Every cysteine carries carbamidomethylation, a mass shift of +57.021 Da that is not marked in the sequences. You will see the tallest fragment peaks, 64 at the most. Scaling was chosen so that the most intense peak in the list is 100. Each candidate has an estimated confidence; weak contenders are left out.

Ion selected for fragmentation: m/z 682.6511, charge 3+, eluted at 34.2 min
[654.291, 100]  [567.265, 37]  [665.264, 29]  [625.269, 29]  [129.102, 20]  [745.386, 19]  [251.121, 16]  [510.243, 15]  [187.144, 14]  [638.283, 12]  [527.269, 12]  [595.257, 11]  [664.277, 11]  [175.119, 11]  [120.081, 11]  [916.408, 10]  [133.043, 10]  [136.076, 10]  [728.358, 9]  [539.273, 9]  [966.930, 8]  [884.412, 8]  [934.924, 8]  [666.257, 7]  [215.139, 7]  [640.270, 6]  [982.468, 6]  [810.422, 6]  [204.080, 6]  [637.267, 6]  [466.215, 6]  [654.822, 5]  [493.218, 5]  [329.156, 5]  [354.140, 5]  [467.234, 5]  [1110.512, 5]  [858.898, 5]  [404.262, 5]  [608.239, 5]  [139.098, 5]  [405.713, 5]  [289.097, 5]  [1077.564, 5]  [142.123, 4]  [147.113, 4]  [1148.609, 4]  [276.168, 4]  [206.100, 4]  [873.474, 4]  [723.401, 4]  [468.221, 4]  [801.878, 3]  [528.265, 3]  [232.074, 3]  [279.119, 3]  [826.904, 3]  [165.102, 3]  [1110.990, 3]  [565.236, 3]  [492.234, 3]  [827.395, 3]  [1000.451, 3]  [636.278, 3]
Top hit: ITDNM[+15.9949]FCAGFKPEDTKR
Certainty: 99%
Close rivals: none in contention
Formula: C87H136N24O29S2
Calculated monoisotopic mass: 2044.9346 Da
Error: -1.6 ppm
From protein: Prothrombin (f2, A0A8C4GZK5)
Ion assignments:
imm. F: 120.08
imm. C(cam): 133.04
y1: 175.12
a2: 187.14
b2: 215.14
y3: 404.26
y11^2+: 654.82
y12^2+: 728.36
y6: 745.39
y13^2+: 801.88
y14^2+: 858.90
y7: 873.47
y15-64^2+: 884.41
y15^2+: 916.41
y16^2+: 966.93
y9: 1077.56
y10: 1148.61

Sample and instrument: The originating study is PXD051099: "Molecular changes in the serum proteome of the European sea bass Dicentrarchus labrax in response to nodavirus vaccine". This one is from Dicentrarchus labrax. Recorded for this sample: material: blood serum. enzyme=trypsin. MS used: Orbitrap Exploris 480.